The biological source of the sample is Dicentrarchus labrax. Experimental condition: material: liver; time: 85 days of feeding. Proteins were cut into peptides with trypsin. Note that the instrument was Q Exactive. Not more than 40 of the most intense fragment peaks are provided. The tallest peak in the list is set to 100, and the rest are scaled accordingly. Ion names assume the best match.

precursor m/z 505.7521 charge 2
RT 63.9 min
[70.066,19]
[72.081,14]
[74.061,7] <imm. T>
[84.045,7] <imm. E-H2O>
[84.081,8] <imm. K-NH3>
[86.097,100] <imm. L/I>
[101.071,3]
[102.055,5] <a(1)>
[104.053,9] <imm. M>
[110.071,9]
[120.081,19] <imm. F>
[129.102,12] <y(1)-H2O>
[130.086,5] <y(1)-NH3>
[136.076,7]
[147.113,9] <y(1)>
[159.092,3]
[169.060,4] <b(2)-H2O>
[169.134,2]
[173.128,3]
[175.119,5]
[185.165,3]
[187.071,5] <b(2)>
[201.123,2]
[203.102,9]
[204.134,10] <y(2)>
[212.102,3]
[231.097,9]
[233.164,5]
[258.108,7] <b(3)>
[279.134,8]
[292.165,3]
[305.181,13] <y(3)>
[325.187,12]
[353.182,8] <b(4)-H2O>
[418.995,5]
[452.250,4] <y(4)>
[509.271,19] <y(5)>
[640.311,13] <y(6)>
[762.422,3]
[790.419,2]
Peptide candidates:
1. EGALMGFTGK - secure
Mods: none
Molecular formula: C44H71N11O14S
Monoisotopic mass: 1009.4903 Da
Explained intensity: 67%
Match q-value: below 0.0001
Protein: Citramalyl-CoA lyase, mitochondrial (clybl, A0A8C4GLM9)
Taxon: Dicentrarchus labrax
Precursor neutral mass: 1009.490 Da